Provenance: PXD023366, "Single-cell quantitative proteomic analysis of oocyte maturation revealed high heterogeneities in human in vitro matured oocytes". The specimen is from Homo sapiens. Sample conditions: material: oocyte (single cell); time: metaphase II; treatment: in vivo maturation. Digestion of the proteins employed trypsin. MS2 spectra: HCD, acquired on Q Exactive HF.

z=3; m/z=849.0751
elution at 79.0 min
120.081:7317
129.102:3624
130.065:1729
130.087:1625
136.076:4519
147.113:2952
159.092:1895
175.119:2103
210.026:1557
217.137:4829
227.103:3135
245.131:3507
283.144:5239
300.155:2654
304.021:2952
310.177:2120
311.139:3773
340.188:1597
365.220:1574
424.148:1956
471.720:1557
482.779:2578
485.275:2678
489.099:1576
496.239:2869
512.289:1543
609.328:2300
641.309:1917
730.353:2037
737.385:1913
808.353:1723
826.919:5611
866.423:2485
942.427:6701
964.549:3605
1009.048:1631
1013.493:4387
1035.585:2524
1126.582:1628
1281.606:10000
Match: MIMFLDELGNVPELPDTTEHSR at M+1 (tentative, 50%); alternatively MIMFLDELGN(deam)VPELPDTTEHSR (doubtful, 5%)
Neutral mass: 2544.203 Da (M+1 peak)
Peak annotations, assuming the first: 120.081 [imm(F)]; 175.119 [y1]; 217.137 [a2]; 245.131 [b2]; 300.155 [internal-ELG]; 340.188 [internal-PEL]; 471.720 [y8^2]; 641.309 [y11^2]; 730.353 [y6]; 942.427 [y8]; 1281.606 [y11]